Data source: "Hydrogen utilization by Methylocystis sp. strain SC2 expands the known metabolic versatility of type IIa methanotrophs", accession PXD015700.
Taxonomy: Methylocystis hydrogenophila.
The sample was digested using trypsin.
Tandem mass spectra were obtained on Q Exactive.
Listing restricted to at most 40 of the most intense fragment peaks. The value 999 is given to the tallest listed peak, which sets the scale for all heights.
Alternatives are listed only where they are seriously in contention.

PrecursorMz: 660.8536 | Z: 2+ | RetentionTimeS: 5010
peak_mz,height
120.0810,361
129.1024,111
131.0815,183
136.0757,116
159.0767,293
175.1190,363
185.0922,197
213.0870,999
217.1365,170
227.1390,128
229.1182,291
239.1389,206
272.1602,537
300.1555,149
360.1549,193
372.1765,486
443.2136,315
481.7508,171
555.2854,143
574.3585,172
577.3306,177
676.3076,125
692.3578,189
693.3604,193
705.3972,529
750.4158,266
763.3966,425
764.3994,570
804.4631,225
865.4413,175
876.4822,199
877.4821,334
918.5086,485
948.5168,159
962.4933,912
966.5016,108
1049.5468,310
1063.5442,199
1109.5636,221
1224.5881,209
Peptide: SALMNVMTAAALK (99%)
Mods: none | Formula: C56H101N15O17S2 | Matched intensity: 25% | Bonds covered: 6 of 12 | Residues the ladder does not order: S1-A2, T8-K13
Explained peaks:
574.3585  y6
705.3972  y7
804.4631  y8
918.5086  y9
1049.5468  y10
159.0767  b2
272.1602  b3
129.1024  y1-H2O
131.0815  a2